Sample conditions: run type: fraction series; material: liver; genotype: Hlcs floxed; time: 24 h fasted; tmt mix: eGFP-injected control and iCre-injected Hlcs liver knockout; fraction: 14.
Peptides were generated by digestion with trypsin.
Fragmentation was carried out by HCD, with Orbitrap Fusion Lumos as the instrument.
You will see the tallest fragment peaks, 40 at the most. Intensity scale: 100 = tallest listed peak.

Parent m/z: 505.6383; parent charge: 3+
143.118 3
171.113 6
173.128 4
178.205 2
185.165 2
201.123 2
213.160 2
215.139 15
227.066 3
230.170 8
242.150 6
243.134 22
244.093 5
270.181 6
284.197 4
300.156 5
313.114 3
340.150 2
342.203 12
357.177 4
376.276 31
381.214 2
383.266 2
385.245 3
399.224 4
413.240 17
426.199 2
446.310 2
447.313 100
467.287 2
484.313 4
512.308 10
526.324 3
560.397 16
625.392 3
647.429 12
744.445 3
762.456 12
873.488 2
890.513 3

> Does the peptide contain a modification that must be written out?
Yes. On the peptide: a TMT 6/10/11-plex tag on K12.

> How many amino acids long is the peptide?
12 residues in total.

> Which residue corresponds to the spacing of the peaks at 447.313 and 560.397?
The two peaks differ by 113.084; this matches leucine or isoleucine (L/I), residue mass 113.084.

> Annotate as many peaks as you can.
* 376.28 = y1
* 447.31 = y2
* 560.40 = y3
* 647.43 = y4
* 762.46 = y5
* 890.51 = y6
* 243.13 = b2
* 342.20 = b3
* 413.24 = b4
* 512.31 = b5
* 625.39 = b6
* 744.45 = y5-H2O
* 873.49 = y6-NH3
* 215.14 = a2
* 385.25 = a4
* 484.31 = a5
* 143.12 = VA-CO internal
* 171.11 = VA internal
* 173.13 = SI-CO internal
* 185.17 = VL-CO internal
* 201.12 = SI internal
* 213.16 = VL internal
* 242.15 = LQ internal
* 244.09 = QD internal
* 270.18 = VAV internal
* 284.20 = AVL internal
* 300.16 = EVA internal
* 357.18 = LQD internal
* 383.27 = VAVL internal
* 399.22 = EVAV internal
* 230.17 = intact tag

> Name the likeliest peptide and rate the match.
LEVAVLQDSIAK[TMT6plex]
Reliability: 0.99
Other contenders: none

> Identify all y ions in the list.
y1, y2, y3, y4, y5 and y6.

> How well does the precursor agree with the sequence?
Calculated m/z 505.6379 implies an error of +0.8 ppm.